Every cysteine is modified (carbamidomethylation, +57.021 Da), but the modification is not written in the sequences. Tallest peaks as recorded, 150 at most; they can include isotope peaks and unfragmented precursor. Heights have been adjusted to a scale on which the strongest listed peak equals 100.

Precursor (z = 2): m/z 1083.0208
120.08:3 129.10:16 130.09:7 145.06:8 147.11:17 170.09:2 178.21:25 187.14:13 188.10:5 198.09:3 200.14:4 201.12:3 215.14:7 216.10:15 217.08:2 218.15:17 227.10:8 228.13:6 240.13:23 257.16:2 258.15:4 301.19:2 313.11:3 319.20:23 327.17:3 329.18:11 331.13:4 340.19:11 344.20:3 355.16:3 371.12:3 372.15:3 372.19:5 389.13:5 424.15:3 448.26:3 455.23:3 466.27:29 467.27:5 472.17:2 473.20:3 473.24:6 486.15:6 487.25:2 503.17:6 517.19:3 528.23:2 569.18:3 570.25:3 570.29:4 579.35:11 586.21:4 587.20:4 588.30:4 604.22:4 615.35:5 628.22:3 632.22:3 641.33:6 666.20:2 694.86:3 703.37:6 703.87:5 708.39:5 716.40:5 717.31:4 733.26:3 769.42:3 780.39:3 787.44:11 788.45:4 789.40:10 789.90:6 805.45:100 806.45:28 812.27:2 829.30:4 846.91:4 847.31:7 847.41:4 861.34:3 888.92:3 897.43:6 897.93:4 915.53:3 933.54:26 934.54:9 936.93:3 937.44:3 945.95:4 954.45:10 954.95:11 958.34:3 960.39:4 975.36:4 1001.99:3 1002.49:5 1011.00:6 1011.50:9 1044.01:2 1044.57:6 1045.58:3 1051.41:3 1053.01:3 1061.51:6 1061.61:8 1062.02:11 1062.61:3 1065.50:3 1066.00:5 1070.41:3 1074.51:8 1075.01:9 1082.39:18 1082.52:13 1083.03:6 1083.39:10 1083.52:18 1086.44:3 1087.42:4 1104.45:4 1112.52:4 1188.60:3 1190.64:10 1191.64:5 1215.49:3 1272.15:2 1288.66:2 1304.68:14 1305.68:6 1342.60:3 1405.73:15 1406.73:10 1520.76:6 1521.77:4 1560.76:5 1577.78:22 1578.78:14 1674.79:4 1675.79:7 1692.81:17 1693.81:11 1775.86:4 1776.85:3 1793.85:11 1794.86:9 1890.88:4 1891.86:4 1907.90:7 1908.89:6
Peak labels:
120.08 imm F
129.10 y1-18
130.09 y1-17
147.11 y1
188.10 int. TN-28
198.09 int. TN-18
200.14 y2-18
201.12 y2-17
216.10 int. TN
217.08 int. N(deam)T
218.15 y2
227.10 int. PE
257.16 int. QK
301.19 y3-18
313.11 int. DTN-18
319.20 y3
331.13 int. DTN
340.19 int. PEI
372.15 int. NEQ
389.13 int. N(deam)TN(deam)G
448.26 y4-18
466.27 y4
467.27 y4 isotope
473.20 int. TNEQ
487.25 int. PEIF
579.35 y5
588.30 int. PEIFT
694.86 y12-17^2+
703.37 y12^2+
703.87 y12^2+ isotope
708.39 y6
780.39 y14-18^2+
787.44 y7-18
788.45 y7-18 isotope
789.40 y14^2+
789.90 y14^2+ isotope
805.45 y7
806.45 y7 isotope
846.91 y15^2+
847.41 y15^2+ isotope
888.92 y16-17^2+
897.43 y16^2+
897.93 y16^2+ isotope
915.53 y8-18
933.54 y8
934.54 y8 isotope
945.95 y17-18^2+
1002.49 y18-18^2+
1011.50 y18^2+
1044.57 y9-17
1045.58 y9-17 isotope
1061.61 y9
1062.61 y9 isotope
1074.51 p-17^2+
1075.01 p-17^2+ isotope
1083.03 p^2+
1087.42 b10-17
1104.45 b10
1190.64 y10
1191.64 y10 isotope
1304.68 y11
1305.68 y11 isotope
1405.73 y12
1406.73 y12 isotope
1520.76 y13
1521.77 y13 isotope
1560.76 y14-17
1577.78 y14
1578.78 y14 isotope
1674.79 y15-18
1675.79 y15-17
1692.81 y15
1693.81 y15 isotope
1775.86 y16-18
1776.85 y16-18 isotope
1793.85 y16
1794.86 y16 isotope
1890.88 y17-18
1891.86 y17-18 isotope
Peptide: (ac)-TIN(deam)TN(deam)GDTNEQKPEIFTAK (98%)
Mods: acetylation on the N-terminus, deamidation on N3 and deamidation on N5
Molecular formula: C92H145N23O37
Theoretical neutral mass: 2164.0172 Da
Mass error: +4.6 ppm
Share of listed intensity explained: 64%
Measured neutral mass: 2164.027 Da

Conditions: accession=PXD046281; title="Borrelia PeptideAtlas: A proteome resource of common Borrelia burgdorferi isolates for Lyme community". The sample was sourced from Borreliella burgdorferi.